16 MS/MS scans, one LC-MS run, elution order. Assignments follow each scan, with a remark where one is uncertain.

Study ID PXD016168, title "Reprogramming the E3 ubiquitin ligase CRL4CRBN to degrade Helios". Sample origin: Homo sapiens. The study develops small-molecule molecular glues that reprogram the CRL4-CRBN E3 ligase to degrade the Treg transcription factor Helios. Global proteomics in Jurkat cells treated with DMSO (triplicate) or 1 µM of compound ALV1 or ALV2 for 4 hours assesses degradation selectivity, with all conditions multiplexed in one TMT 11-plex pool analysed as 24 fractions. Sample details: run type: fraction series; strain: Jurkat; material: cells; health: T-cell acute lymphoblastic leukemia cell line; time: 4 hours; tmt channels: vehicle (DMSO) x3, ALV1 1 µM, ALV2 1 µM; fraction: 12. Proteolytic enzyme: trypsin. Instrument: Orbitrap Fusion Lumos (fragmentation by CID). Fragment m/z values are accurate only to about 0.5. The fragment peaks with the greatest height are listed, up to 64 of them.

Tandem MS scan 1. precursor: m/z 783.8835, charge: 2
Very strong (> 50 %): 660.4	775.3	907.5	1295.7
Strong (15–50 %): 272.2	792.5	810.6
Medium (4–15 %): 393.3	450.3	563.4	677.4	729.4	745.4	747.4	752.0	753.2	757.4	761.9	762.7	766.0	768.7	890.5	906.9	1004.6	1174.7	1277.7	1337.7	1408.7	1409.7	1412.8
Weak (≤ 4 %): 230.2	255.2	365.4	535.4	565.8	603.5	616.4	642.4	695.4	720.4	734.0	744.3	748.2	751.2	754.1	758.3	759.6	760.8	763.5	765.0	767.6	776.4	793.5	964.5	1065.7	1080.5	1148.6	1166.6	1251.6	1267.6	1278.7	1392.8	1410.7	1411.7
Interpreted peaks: y2 272.2; y5 603.5; y6 660.4; y9 1004.6; y11 1174.7; b1 393.3; b2 450.3; b3 563.4; b4 677.4; b5 792.5; b6 907.5; b7 964.5; b8 1065.7; b9 1166.6; b10 1295.7; b11 1392.8; y2-17 255.2; y6-18 642.4; y7-18 757.4; b9-18 1148.6; b10-18 1277.7; a1 365.4; a3 535.4; a10 1267.6; b5 iso1 793.5
Proposed sequence: (+229.16)-YGINDN(+0.98)GTTEPR
Confidence: 0.99
Formula: C63[13C]4H104N17[15N]O25
Calculated monoisotopic mass: 1565.7525 Da
Share of listed intensity explained: 65%
Protein match: DNA-directed RNA polymerase III subunit RPC1 (POLR3A, O14802)
Position in protein: 987-998
Order not fixed by the main ion series: none

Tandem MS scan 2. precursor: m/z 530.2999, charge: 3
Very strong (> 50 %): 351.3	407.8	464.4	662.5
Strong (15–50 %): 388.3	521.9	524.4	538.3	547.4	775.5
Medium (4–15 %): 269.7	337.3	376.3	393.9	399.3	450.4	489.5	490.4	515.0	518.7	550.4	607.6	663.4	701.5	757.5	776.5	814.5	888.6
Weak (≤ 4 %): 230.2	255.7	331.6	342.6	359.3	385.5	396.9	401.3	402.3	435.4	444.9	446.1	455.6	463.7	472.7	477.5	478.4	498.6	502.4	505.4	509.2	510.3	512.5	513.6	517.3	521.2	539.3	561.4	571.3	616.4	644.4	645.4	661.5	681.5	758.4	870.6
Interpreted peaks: y1 376.3; y2 490.4; y3 547.4; y4 662.5; y5 775.5; y5^2 388.3; y6 888.6; y6^2 444.9; b2 401.3; b3 538.3; b3^2 269.7; b4 701.5; b4^2 351.3; b5 814.5; b5^2 407.8; b6^2 464.4; b7^2 521.9; b8^2 550.4; b9^2 607.6; y1-17 359.3; y4-17 645.4; a3 510.3; prec-18^3 524.4; b3 iso1 539.3; y4 iso1 663.4; y5 iso1 776.5
Proposed sequence: (+229.16)-GNHYILN(+0.98)GNK(+229.16)
Confidence: 0.99
Formula: C65[13C]8H115N17[15N]2O20
Calculated monoisotopic mass: 1587.8775 Da
Share of listed intensity explained: 81%
Protein match: Isovaleryl-CoA dehydrogenase, mitochondrial (IVD, P26440)
Position in protein: 187-196
Order not fixed by the main ion series: G1-N2

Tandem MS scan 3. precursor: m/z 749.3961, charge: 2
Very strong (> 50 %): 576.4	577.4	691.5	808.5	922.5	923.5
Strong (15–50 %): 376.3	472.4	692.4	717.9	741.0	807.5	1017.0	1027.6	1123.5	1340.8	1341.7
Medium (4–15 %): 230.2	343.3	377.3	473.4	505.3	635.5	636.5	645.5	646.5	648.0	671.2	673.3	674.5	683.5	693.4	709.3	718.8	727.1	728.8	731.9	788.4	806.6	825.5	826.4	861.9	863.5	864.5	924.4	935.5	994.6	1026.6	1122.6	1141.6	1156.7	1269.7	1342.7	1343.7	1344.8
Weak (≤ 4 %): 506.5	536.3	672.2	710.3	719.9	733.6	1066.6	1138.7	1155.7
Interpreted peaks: y1 376.3; y2 505.3; y3 576.4; y4 691.5; y6 863.5; y7 1026.6; y8 1155.7; b1 343.3; b2 472.4; b3 635.5; b5 807.5; b6 922.5; b8 1122.6; y5-18 788.4; y8-17 1138.7; y1 iso1 377.3; y2 iso1 506.5
Proposed sequence: (+229.16)-LEYGDN(+0.98)AEK(+229.16)
Confidence: 0.99
Formula: C60[13C]8H106N12[15N]2O23
Calculated monoisotopic mass: 1496.7764 Da
Share of listed intensity explained: 35%
Protein match: RNA transcription, translation and transport factor protein (RTRAF, Q9Y224)
Position in protein: 90-98
Order not fixed by the main ion series: G4-D5

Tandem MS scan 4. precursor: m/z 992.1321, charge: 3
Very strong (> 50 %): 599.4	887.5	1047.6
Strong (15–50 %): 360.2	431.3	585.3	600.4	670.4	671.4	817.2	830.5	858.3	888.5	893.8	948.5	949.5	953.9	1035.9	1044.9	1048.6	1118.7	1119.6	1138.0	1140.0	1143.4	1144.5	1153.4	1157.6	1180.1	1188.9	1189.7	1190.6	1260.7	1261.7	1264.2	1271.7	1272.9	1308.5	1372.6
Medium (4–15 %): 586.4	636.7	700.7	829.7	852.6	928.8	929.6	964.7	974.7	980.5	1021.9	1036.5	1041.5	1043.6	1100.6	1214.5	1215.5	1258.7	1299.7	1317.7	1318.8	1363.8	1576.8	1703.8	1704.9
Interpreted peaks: y4 360.2; y5 431.3; y7 599.4; y8 670.4; y9 830.5; y10 887.5; y12 1043.6; y13 1100.6; y14 1157.6; y15 1214.5; y16 1271.7; y16^2 636.7; y18^2 700.7; y21^2 829.7; y22^2 858.3; y23^2 893.8; y25^2 964.7; y31^2 1258.7; b8 948.5; b9 1047.6; b10 1118.7; b12 1260.7; b13 1317.7; b17^2 817.2; b18 1703.8; b18^2 852.6; b24^2 1044.9; b26^2 1153.4; b27^2 1188.9; b29^2 1272.9; b30^2 1308.5; b32^2 1372.6; b5-98 585.3; b13-18 1299.7; b15-98 1363.8; b27-98^2 1140.0; b5-98 iso1 586.4; y7 iso1 600.4; y8 iso1 671.4; y10 iso1 888.5; b9 iso1 1048.6; b10 iso1 1119.6; b12 iso1 1261.7; b13 iso1 1318.8; b18 iso1 1704.9
Proposed sequence: (+229.16)-SAAGS(+79.97)PPAVAAAGSGNGAGGGGGVGC(+57.02)APAAGAGR
Confidence: 0.85
Alternatives: (+229.16)-S(+79.97)AAGSPPAVAAAGSGNGAGGGGGVGC(+57.02)APAAGAGR, probability 0.05
Too few site-determining ions to place the modification firmly.
Formula: C114[13C]4H194N40[15N]O45PS
Calculated monoisotopic mass: 2973.3715 Da
Share of listed intensity explained: 78%
Protein match: Glucocorticoid-induced transcript 1 protein (GLCCI1, Q86VQ1)
Position in protein: 26-59
Order not fixed by the main ion series: S1-A3, G4-A8, S14-N16, G23-V24, P28-A29, G31-A32, G33-R34

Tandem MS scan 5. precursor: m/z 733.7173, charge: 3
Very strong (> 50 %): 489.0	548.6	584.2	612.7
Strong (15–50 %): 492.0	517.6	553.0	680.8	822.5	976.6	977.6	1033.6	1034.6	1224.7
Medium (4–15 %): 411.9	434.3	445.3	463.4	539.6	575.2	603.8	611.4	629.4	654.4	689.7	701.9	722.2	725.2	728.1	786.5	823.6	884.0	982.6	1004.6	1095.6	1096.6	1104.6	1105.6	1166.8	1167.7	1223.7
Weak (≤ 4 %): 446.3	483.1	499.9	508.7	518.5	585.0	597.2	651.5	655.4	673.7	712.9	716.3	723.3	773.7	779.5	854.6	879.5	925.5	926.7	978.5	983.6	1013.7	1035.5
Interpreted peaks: y4 434.3; y6 654.4; y8 822.5; y8^2 411.9; y9 879.5; y10 976.6; y10^2 489.0; y11 1033.6; y11^2 517.6; y12 1104.6; y12^2 553.0; y15^2 673.7; b2 445.3; b4 629.4; b6 854.6; b7 925.5; b8 982.6; b8^2 492.0; b9 1095.6; b9^2 548.6; b10 1166.8; b10^2 584.2; b11 1223.7; b11^2 612.7; b13^2 689.7; b4-18 611.4; b2 iso1 446.3; y6 iso1 655.4; y8 iso1 823.6; b8 iso1 983.6
Proposed sequence: (+229.16)-SQPSPQAGLAGPGPAGYSTAR
Confidence: 0.99
Formula: C92[13C]4H152N27[15N]O31
Calculated monoisotopic mass: 2198.1283 Da
Share of listed intensity explained: 72%
Protein match: Synaptojanin-1 (SYNJ1, O43426)
Position in protein: 1175-1195
Order not fixed by the main ion series: S1-Q2, P3-S4, P5-Q6, P14-A15, G16-Y17, S18-R21

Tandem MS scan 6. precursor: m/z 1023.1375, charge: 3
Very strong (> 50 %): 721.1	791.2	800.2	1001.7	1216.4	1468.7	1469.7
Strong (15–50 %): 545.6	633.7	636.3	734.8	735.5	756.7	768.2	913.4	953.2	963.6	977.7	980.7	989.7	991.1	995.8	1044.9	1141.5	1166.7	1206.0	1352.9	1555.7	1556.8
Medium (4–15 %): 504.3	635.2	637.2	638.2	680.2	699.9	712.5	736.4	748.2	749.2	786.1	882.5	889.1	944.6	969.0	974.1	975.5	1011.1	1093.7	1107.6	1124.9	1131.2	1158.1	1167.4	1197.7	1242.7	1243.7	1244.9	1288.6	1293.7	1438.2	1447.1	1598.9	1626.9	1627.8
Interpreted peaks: y6 636.3; y7 735.5; y8 882.5; y11 1141.5; y12 1242.7; y14 1468.7; y14^2 734.8; y15 1555.7; y16 1626.9; y18^2 980.7; b5 635.2; b9 1107.6; b10 1293.7; b11^2 721.1; b12^2 756.7; b13 1598.9; b13^2 800.2; b15^2 913.4; b16^2 963.6; b20^2 1166.7; b22^2 1244.9; b23^2 1288.6; b24^2 1352.9; b26^2 1447.1; b13-18^2 791.2; y22^2 or b21^2 1216.4; y6 iso1 637.2; y7 iso1 736.4; y12 iso1 1243.7; y14 iso1 1469.7; y15 iso1 1556.8; y16 iso1 1627.8
Proposed sequence: (+229.16)-GGGPHLEETWM(+15.99)ASPETDSGFVGSETSR at M+1
Confidence: 0.98
Formula: C127[13C]4H197N34[15N]O48S
Calculated monoisotopic mass: 3065.3875 Da
Share of listed intensity explained: 62%
Protein match: Microtubule organization protein AKNA (AKNA, Q7Z591)
Position in protein: 907-933
Order not fixed by the main ion series: G1-H5, L6-T9, P14-E15, D17-G19, T25-S26

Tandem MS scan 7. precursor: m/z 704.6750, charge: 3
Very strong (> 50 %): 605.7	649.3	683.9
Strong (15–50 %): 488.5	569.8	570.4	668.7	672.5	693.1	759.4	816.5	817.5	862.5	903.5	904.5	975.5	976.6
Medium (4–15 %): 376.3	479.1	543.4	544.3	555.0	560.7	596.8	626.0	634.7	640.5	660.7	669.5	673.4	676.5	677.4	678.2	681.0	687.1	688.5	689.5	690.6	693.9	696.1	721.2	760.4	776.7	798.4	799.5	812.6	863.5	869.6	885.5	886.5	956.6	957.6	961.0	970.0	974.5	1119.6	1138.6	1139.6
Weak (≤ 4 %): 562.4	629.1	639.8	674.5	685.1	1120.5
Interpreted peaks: y5 543.4; y6 672.5; y7 759.4; y8 816.5; y9 903.5; y10 974.5; y12^2 626.0; b4 676.5; b6 862.5; b7 975.5; b8 1138.6; b9^2 605.7; b10^2 649.3; b11^2 677.4; b12^2 721.2; y8-18 798.4; y9-18 885.5; y11-18 1119.6; b11-18^2 668.7; y15^2 or b13-18^2 776.7; y5 iso1 544.3; y6 iso1 673.4; y7 iso1 760.4; y8 iso1 817.5; b6 iso1 863.5; y9 iso1 904.5; b7 iso1 976.6; y11-18 iso1 1120.5
Proposed sequence: (+229.16)-FSPDGELYASGSED(-18.01)GTLR
Confidence: 0.40
Alternatives: (+229.16)-FSPDGELYASGSEDGT(-18.01)LR, probability 0.30; (+229.16)-FSPDGELYASGS(-18.01)EDGTLR, probability 0.05; (+229.16)-FSPDGELYASGSE(-18.01)DGTLR, probability 0.05; another sequence or form, probability 0.20
Too few site-determining ions to place the modification firmly.
Protein match: Serine-threonine kinase receptor-associated protein (STRAP, Q9Y3F4)
Position in protein: 273-290

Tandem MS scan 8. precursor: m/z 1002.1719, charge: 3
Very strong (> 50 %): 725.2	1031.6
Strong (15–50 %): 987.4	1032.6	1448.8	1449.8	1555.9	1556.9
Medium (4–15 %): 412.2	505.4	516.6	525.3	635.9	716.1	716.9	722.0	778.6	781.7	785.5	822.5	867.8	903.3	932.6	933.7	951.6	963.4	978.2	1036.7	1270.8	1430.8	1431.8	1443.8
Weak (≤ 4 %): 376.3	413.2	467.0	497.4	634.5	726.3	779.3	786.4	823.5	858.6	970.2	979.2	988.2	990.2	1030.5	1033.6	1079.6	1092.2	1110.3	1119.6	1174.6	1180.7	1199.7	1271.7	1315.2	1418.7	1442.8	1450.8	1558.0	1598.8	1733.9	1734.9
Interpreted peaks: y1 376.3; y2 505.4; y3 634.5; y5 822.5; y6 951.6; y7 1079.6; y8 1180.7; y17^2 987.4; b5 785.5; b6 932.6; b7 1031.6; b9 1199.7; b10 1270.8; b12 1442.8; b12^2 722.0; b13 1555.9; b13^2 778.6; b19^2 1092.2; b23^2 1315.2; y11-18 1431.8; b5 iso1 786.4; y5 iso1 823.5; b6 iso1 933.7; b7 iso1 1032.6; b10 iso1 1271.7; b13 iso1 1556.9
Proposed sequence: (+229.16)-DNPTQFVPAAGDIPGN(+0.98)TQESTEEK(+229.16)
Confidence: 0.50
Alternatives: (+229.16)-DNPTQFVPAAGDIPGNTQESTEEK(+229.16) at M+1, probability 0.40
Deamidation and a 13C precursor both add about 1 Da.
Protein match: Protein phosphatase 1 regulatory subunit 15B (PPP1R15B, Q5SWA1)
Position in protein: 341-364

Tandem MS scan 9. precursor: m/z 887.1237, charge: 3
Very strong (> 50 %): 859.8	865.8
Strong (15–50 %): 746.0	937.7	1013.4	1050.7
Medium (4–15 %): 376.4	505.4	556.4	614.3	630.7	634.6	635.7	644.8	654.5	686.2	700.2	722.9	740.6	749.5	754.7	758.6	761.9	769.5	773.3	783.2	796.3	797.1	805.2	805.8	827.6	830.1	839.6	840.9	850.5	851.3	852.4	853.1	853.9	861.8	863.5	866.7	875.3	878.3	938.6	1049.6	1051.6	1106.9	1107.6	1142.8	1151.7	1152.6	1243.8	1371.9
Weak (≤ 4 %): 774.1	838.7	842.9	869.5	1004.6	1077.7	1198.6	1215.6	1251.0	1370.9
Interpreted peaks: y1 376.4; y2 505.4; y3 634.6; y4 749.5; y5 850.5; y6 937.7; y7 1050.7; y8 1151.7; b4 740.6; b7^2 556.4; b9 1370.9; b10^2 754.7; b11^2 805.2; b12^2 861.8; b15^2 1013.4; b16^2 1077.7; b11-18^2 796.3; b9^2 or y15^3 686.2; y3 iso1 635.7; y5 iso1 851.3; y6 iso1 938.6; y7 iso1 1051.6; y8 iso1 1152.6
Proposed sequence: (+229.16)-LLM(+15.99)HLEEMQHTISTDEEK(+229.16) at M+1
Confidence: 0.98
Formula: C108[13C]8H190N26[15N]2O38S2
Calculated monoisotopic mass: 2657.3446 Da
Share of listed intensity explained: 36%
Protein match: Rho guanine nucleotide exchange factor 1 (ARHGEF1, Q92888)
Position in protein: 197-214
Order not fixed by the main ion series: L1-H4, L5-E7, M8-Q9

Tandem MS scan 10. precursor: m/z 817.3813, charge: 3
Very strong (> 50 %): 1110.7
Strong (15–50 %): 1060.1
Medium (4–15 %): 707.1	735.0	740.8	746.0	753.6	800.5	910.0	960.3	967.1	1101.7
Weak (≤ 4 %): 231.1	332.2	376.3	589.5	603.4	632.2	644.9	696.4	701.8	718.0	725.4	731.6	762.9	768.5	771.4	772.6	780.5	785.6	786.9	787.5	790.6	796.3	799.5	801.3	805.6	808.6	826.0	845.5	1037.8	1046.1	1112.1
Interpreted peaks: y2 231.1; y3 332.2; y7 800.5; y8 960.3; b10^2 696.4; b11^2 746.0; b12^2 826.0; b14^2 910.0; b15^2 967.1; b16^2 1060.1; b17^2 1110.7; b17-18^2 1101.7; y7 iso1 801.3
Proposed sequence: (+229.16)-AFQYVETHGEVC(+57.02)PANWTPD
Confidence: 0.90
Formula: C107[13C]4H157N26[15N]O34S
Calculated monoisotopic mass: 2449.1212 Da
Share of listed intensity explained: 74%
Protein match: Thioredoxin-dependent peroxide reductase, mitochondrial (PRDX3, P30048)
Position in protein: 218-236
Order not fixed by the main ion series: A1-E10, P13-A14, P18-D19

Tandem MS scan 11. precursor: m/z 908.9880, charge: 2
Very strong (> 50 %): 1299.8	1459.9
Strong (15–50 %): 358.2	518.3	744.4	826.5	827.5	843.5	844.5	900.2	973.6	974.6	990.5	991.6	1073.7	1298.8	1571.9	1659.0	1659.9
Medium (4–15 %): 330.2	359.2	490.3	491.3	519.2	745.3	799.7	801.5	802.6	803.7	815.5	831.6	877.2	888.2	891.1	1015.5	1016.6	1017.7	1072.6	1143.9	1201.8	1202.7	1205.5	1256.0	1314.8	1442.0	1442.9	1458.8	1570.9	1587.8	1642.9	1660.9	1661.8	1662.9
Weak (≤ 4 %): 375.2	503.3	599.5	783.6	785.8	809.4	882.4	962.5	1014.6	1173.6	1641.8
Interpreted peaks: y3 375.2; y4 503.3; y7 826.5; y8 973.6; y9 1072.6; y10 1201.8; y11 1298.8; y12 1458.8; b2 518.3; b4 744.4; b5 843.5; b6 990.5; b11 1570.9; b12 1641.8; y5-17 599.5; y7-17 809.4; a1 330.2; a2 490.3; a5 815.5; a6 962.5; b1 or y3-17 358.2; b2 iso1 519.2; y10 iso1 1202.7
Proposed sequence: (+229.16)-QC(+57.02)PEVFPLLQEAR at M+1
Confidence: 0.99
Formula: C78[13C]4H131N20[15N]O23S
Calculated monoisotopic mass: 1814.9552 Da
Share of listed intensity explained: 32%
Protein match: Kelch-like protein 6 (KLHL6, Q8WZ60)
Position in protein: 283-295
Order not fixed by the main ion series: P7-L9

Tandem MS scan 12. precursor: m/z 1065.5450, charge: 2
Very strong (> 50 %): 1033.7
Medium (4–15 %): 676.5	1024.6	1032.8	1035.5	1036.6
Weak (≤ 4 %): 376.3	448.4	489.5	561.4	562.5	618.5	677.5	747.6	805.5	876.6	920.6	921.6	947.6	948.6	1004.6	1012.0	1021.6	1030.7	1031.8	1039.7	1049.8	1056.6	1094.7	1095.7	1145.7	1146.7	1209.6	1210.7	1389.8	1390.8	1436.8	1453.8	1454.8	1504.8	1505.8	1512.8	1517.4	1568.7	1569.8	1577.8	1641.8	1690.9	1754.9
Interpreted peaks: y1 376.3; y2 489.5; y3 618.5; y4 747.6; y6 947.6; b4 676.5; b6 920.6; b7 1035.5; b4 iso1 677.5; b7 iso1 1036.6
Proposed sequence: (+229.16)-AFLDEDDM(+15.99)SLEEIK(+229.16) at M+1
Confidence: 0.90
Formula: C87[13C]8H151N17[15N]2O33S
Calculated monoisotopic mass: 2128.0651 Da
Share of listed intensity explained: 15%
Protein match: Ankyrin repeat and LEM domain-containing protein 2 (ANKLE2, Q86XL3)
Position in protein: 639-652
Order not fixed by the main ion series: A1-D4, E5-D6, S9-L10

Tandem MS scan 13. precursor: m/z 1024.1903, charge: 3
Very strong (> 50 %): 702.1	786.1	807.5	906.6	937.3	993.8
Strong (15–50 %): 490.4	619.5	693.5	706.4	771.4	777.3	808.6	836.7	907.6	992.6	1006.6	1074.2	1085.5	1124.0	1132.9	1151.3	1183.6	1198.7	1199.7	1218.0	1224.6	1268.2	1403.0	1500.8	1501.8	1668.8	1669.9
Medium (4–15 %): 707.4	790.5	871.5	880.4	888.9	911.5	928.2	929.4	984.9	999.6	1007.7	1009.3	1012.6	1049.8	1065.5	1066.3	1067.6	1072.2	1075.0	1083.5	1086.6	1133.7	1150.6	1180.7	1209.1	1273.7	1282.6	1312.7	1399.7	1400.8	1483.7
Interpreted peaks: y2 490.4; y3 619.5; y4 706.4; y5 807.5; y6 906.6; y11 1403.0; y11^2 702.1; y13^2 786.1; y14^2 836.7; y15^2 880.4; y16^2 937.3; y17^2 993.8; y21^2 1150.6; y22^2 1224.6; b8 771.4; b10 929.4; b12 1085.5; b13 1198.7; b14 1312.7; b15 1399.7; b16 1500.8; b18 1668.8; b24^2 1132.9; y16-18^2 928.2; b10-18 911.5; b12-18 1067.6; b13-18 1180.7; b23-18^2 1074.2; y5-17 or b17-18^2 790.5; y4 iso1 707.4; y5 iso1 808.6; y6 iso1 907.6; b12 iso1 1086.6; b13 iso1 1199.7; b15 iso1 1400.8; b16 iso1 1501.8; b18 iso1 1669.9
Proposed sequence: SSSAGFSFGTGVINSTPAPANTIVTSENK(+229.16)
Confidence: 0.99
Formula: C130[13C]4H213N34[15N]O47
Calculated monoisotopic mass: 3069.5458 Da
Share of listed intensity explained: 72%
Protein match: Nuclear pore complex protein Nup153 (NUP153, P49790)
Position in protein: 1017-1045
Order not fixed by the main ion series: S1-S7, G9-T10, G11-V12, P17-A18, P19-I23, N28-K29

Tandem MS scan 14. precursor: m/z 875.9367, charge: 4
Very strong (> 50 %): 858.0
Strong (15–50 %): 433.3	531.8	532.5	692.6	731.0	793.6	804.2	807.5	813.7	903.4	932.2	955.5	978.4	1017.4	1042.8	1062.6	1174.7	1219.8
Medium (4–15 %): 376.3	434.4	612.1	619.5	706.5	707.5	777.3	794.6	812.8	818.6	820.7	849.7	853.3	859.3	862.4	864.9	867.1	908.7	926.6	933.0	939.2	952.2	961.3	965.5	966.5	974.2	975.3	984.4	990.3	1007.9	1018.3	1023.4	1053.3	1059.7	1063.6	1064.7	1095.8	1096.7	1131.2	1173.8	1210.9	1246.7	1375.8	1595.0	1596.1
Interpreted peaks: y1 376.3; y2 433.3; y3 532.5; y4 619.5; y5 706.5; y6 793.6; y7 908.7; y9 1062.6; y9^2 531.8; y10^2 612.1; y18^2 1042.8; y27^3 1053.3; b12^2 812.8; b16^3 692.6; b17^2 1095.8; b17^3 731.0; b21^3 864.9; b23^3 932.2; b11^2 or y13^2 777.3; y22^3 or b13^2 862.4; y17^2 or b15^2 974.2; y2 iso1 434.4; y5 iso1 707.5; y6 iso1 794.6; y9 iso1 1063.6
Proposed sequence: (+229.16)-LPC(+57.02)TTLC(+57.02)QVLHAVSHQDSC(+57.02)PGDSSSVGK(+229.16) at M+2
Confidence: 0.95
Formula: C140[13C]8H242N40[15N]2O49S3
Calculated monoisotopic mass: 3497.7107 Da
Share of listed intensity explained: 38%
Protein match: Elongator complex protein 5 (ELP5, Q8TE02)
Position in protein: 117-144
Order not fixed by the main ion series: P2-L10, H11-A12, V13-Q16, P20-G21

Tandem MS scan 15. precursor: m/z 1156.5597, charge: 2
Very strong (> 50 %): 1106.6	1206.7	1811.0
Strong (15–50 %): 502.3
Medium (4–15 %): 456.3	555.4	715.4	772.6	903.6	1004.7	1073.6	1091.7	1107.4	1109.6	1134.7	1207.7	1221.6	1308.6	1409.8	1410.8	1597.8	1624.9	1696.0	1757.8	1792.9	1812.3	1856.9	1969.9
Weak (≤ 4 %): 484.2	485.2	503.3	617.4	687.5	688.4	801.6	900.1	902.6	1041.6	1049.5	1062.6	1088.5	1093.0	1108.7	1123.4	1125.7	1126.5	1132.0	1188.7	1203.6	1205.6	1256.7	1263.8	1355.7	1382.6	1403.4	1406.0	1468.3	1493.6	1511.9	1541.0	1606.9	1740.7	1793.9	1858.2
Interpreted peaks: y4 502.3; y5 617.4; y6 688.4; y7 801.6; y8 902.6; y10 1106.6; y11 1221.6; y12 1308.6; y13 1409.8; y15 1597.8; y16 1757.8; y17 1856.9; y18 1969.9; b2 456.3; b3 555.4; b4 715.4; b5 772.6; b6 903.6; b7 1004.7; b8 1091.7; b9 1206.7; b10 1263.8; b11 1410.8; b12 1511.9; b13 1624.9; b14 1696.0; b15 1811.0; y10-18 1088.5; y11-18 1203.6; y16-17 1740.7; b8-18 1073.6; b9-18 1188.7; b13-18 1606.9; b15-18 1792.9; y4 iso1 503.3; y10 iso1 1107.4; b9 iso1 1207.7
Proposed sequence: (+229.16)-LIVC(+57.02)GMTSN(+0.98)GFTIADPDDR
Confidence: 0.99
Formula: C95[13C]4H159N24[15N]O34S2
Calculated monoisotopic mass: 2311.1027 Da
Share of listed intensity explained: 89%
Protein match: RNA-binding protein RO60 (RO60, P10155)
Position in protein: 496-514
Order not fixed by the main ion series: P16-R19

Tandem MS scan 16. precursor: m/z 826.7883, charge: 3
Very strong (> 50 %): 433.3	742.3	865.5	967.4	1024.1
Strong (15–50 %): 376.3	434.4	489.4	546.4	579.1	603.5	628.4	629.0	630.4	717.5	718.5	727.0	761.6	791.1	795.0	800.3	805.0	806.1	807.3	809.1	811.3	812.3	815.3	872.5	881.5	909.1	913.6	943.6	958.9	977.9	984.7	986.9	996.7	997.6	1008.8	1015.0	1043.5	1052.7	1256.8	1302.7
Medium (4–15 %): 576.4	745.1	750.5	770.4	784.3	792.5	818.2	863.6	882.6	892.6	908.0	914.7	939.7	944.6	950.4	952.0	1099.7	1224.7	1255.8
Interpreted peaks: y1 376.3; y2 433.3; y3 546.4; y4 603.5; y5 718.5; y6 881.5; y7 996.7; b4 630.4; b5 717.5; b7 913.6; b8 984.7; b9 1099.7; b10^2 579.1; b11 1255.8; b11^2 628.4; b13^2 742.3; b17^2 967.4; y6-18 863.6; y2 iso1 434.4; y6 iso1 882.6; b7 iso1 914.7
Proposed sequence: (+229.16)-SVLTSPVAN(+0.98)GVNLDYDGLGK(+229.16)
Confidence: 0.95
Formula: C104[13C]8H182N24[15N]2O36
Calculated monoisotopic mass: 2477.3419 Da
Share of listed intensity explained: 38%
Protein match: Lysine-specific demethylase 2A (KDM2A, Q9Y2K7)
Position in protein: 390-409
Order not fixed by the main ion series: S1-T4, P6-V7, N12-L13